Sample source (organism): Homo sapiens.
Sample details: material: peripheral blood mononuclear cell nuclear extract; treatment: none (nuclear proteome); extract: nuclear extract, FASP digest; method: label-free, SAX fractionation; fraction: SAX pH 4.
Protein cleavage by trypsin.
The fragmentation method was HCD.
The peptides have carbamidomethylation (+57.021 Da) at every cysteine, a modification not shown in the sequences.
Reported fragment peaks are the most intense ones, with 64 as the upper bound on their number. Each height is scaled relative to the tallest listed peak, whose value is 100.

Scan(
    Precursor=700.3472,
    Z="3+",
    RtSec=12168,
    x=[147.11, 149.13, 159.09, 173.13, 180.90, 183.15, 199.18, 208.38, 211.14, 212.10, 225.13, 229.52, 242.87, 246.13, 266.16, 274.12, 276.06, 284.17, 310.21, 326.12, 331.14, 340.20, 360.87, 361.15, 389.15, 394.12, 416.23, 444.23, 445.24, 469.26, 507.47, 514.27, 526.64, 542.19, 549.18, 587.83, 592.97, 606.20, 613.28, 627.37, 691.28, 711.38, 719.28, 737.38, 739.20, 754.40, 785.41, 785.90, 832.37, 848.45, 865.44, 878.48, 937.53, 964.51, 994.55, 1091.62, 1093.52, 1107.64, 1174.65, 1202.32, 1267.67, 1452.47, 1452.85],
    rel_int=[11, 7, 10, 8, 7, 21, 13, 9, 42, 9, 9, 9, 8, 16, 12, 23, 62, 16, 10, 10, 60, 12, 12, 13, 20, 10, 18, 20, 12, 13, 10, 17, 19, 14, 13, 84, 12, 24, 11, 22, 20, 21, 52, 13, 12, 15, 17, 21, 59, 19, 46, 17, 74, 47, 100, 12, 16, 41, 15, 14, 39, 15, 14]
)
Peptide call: CDICGIICIGPNVLMVHK
Match confidence: 0.99
Modified residues: only the fixed ones | Molecular formula: C89H151N25O25S4 | Monoisotopic mass: 2098.0196 Da | Share of listed intensity explained: 50% | Backbone bonds with an ion: 13 of 17 | Protein's organism: Homo sapiens | Order taken from the database: C1-D2, P11-V13, M15-V16
Assignments: 994.55 y9+; 937.53 y8+; 276.06 b2+; 331.14 internal ICG; 832.37 b7+; 719.28 b6+; 1107.64 y10+; 1267.67 y11+; 606.20 b5+; 274.12 internal IC; 627.37 y5+; 389.15 b3+; 444.23 internal ICGI; 514.27 y4+; 246.13 internal IC-CO; 284.17 y2+; 549.18 b4+; 469.26 y8++; 361.15 a3+; 266.16 y2-H2O+; 147.11 y1+; 212.10 internal PN